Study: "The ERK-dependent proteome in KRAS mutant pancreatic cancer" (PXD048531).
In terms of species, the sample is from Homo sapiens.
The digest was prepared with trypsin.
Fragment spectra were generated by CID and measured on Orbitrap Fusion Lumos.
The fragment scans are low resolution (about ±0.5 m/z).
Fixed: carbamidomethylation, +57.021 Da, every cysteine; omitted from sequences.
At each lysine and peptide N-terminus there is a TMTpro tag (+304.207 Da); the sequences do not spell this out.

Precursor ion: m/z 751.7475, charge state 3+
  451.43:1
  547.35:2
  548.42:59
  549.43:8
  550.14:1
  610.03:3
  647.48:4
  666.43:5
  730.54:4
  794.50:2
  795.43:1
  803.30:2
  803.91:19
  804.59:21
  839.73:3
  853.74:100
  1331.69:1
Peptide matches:
#1 NNGNWQEALQFVPK | fairly high, 90%
Modified residues: only the fixed ones
Molecular formula: C90[13C]14H159N23[15N]4O28
Theoretical neutral mass: 2252.2199 Da
Share of listed intensity explained: 86%
Cleavages seen: 5 of 13
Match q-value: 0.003
Protein: tRNA methyltransferase 10 homolog C (TRMT10C, Q7L0Y3)
Location: 365-378
Order not fixed by the main ion series: N1-L9
Peak identities:
451.43  y1
548.42  y2
549.43  y2+i
647.48  y3
666.43  b9(2+)
730.54  b10(2+)
794.50  y4
795.43  y4+i
803.91  b11(2+)
853.74  b12(2+)
1331.69  b9